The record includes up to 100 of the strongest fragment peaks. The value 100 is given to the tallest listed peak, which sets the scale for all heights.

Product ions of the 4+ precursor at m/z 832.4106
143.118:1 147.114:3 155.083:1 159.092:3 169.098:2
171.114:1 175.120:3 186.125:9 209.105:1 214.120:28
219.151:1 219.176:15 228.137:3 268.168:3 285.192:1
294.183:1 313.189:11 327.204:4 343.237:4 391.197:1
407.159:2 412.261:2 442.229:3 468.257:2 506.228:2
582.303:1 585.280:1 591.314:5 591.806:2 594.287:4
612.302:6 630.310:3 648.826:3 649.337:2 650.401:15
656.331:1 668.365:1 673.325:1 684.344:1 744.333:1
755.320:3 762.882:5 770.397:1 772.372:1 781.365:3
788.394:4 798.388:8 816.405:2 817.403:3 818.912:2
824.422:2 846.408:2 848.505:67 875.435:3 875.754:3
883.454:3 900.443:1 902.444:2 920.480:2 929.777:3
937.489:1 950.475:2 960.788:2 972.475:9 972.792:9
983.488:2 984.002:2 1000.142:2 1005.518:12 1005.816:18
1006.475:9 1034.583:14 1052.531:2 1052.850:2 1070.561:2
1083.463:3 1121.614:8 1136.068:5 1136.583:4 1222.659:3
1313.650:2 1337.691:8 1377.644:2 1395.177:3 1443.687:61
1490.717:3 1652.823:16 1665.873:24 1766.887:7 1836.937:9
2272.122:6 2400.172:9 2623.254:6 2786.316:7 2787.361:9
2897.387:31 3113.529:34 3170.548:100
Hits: {"(cam)-VGVVQYSHEGTFEAIQLDDERIDSLSSFK": "80%"}
Neutral mass: 3325.613 Da
Fragment ions:
147.11	y1
186.13	a2
214.12	b2
228.14	int(VQ)
285.19	a3
294.18	y2
313.19	b3
327.20	int(VVQ)
391.20	int(VQY)
412.26	b4
442.23	int(EAIQ)
468.26	y4
582.30	y10-18^2+
591.31	y10^2+
648.83	y11^2+
668.37	y6
762.88	y13^2+
772.37	b14-18^2+
781.37	b14^2+
846.41	y22^3+
875.44	y23^3+
883.45	y15^2+
929.78	y24^3+
972.48	y25^3+
983.49	y17^2+
1034.58	y9-18
1136.07	y20^2+
1490.72	b13
1652.82	y14
1836.94	y16
2400.17	y21
2787.36	y24
2897.39	y25-18
3113.53	y27
3170.55	y28

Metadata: Sample organism: Homo sapiens. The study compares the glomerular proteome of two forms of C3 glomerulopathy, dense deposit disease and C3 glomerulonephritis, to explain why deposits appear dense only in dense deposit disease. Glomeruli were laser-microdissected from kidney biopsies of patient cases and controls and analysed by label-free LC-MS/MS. FFPE kidney sections; glomeruli laser-microdissected, heat-extracted in Tris/zwittergent, reduced (TCEP), alkylated, trypsin/LysC digested; nanoLC C18 80-min gradient, DDA on Orbitrap Exploris 480 or Q Exactive HF. Conditions of this sample: material: laser-microdissected glomeruli (FFPE kidney biopsy); clinical group: dense deposit disease. The digesting enzyme was trypsin.